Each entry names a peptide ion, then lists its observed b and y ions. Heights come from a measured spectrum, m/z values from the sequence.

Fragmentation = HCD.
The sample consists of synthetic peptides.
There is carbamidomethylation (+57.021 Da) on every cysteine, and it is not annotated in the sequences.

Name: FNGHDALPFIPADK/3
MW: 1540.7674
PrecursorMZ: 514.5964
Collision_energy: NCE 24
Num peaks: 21
147.1128 2 y1
215.6185 8 y4++
262.1397 4 y2
272.1605 2 y5++
321.6352 3 b6++
333.1768 2 y3
378.1772 3 b7++
394.2211 100 y7++
426.7036 15 b8++
430.2296 64 y4
500.2378 8 b9++
543.3137 15 y5
556.7798 2 b10++
571.2260 1 b5
640.8353 2 y12++
642.2631 15 b6
690.3821 14 y6
697.8568 2 y13++
755.3471 39 b7
787.4349 34 y7
999.4683 13 b9

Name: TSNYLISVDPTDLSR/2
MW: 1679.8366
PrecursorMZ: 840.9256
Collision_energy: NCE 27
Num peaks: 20
175.1190 2 y1
189.0870 1 b2
262.1510 3 y2
303.1299 13 b3
375.2350 6 y3
466.1932 26 b4
490.2620 1 y4
579.2773 28 b5
591.3097 3 y5
688.3624 55 y6
692.3614 13 b6
779.3934 3 b7
803.3893 42 y7
878.4618 1 b8
902.4578 21 y8
989.4898 100 y9
993.4888 1 b9
1102.5739 62 y10
1215.6580 24 y11
1378.7213 4 y12

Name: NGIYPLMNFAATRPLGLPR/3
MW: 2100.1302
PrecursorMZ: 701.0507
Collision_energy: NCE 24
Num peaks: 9
172.0717 12 b2
285.1557 47 b3
448.2191 7 b4
656.8779 3 y12++
722.3981 4 y13++
778.9401 3 y14++
827.4665 100 y15++
908.9982 87 y16++
965.5402 3 y17++

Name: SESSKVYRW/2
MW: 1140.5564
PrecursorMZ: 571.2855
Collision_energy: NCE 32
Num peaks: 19
205.0972 4 y1
217.0819 73 b2
304.1139 15 b3
361.1983 15 y2
376.2161 14 y5++
391.1460 3 b4
419.7321 14 y6++
463.2481 72 y7++
469.2405 17 b8++
524.2616 55 y3
527.7695 12 y8++
618.3093 9 b6
623.3300 90 y4
751.4250 38 y5
781.3727 3 b7
838.4570 47 y6
925.4890 100 y7
937.4738 1 b8
1054.5316 3 y8

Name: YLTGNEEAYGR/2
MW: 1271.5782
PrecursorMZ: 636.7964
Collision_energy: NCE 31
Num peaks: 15
175.1190 3 y1
232.1404 8 y2
277.1547 24 b2
378.2024 4 b3
395.2037 9 y3
419.6881 1 y7++
466.2408 17 y4
498.7227 5 y9++
555.2647 1 y10++
595.2834 20 y5
724.3260 14 y6
838.3690 12 y7
895.3904 37 y8
996.4381 100 y9
1109.5222 6 y10

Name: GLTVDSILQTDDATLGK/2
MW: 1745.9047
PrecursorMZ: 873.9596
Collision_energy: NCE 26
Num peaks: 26
147.1128 7 y1
171.1128 8 b2
204.1343 17 y2
272.1605 27 b3
317.2183 10 y3
371.2289 5 b4
418.2660 9 y4
486.2558 9 b5
489.3031 6 y5
531.2773 1 y10++
573.2878 12 b6
604.3301 7 y6
686.3719 13 b7
719.3570 15 y7
738.3831 6 y14++
788.9069 4 y15++
799.4560 6 b8
820.4047 42 y8
927.5146 3 b9
948.4633 46 y9
1028.5623 3 b10
1061.5474 100 y10
1174.6313 35 y11
1261.6635 28 y12
1376.6903 43 y13
1475.7588 8 y14

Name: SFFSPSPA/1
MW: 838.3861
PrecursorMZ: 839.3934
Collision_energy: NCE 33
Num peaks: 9
187.1077 100 y2
235.1077 33 b2
274.1397 13 y3
371.1925 31 y4
382.1761 14 b3
458.2245 11 y5
469.2082 9 b4
566.2609 3 b5
653.2930 3 b6

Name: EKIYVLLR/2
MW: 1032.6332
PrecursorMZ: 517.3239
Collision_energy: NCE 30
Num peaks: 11
175.1190 11 y1
258.1448 11 b2
288.2030 9 y2
371.2289 29 b3
401.2871 29 y3
452.8026 14 y7++
500.3555 34 y4
534.2922 2 b4
633.3607 1 b5
663.4188 100 y5
776.5029 77 y6

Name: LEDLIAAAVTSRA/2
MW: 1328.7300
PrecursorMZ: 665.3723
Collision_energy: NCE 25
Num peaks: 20
243.1339 18 b2
246.1561 2 y2
333.1881 6 y3
358.1609 41 b3
434.2358 18 y4
471.2449 44 b4
533.3042 20 y5
584.3290 19 b5
604.3413 32 y6
620.8484 3 b12++
655.3661 10 b6
675.3784 44 y7
726.4033 7 b7
746.4155 100 y8
797.4404 5 b8
859.4996 33 y9
896.5088 2 b9
972.5837 5 y10
1087.6106 16 y11
1216.6532 1 y12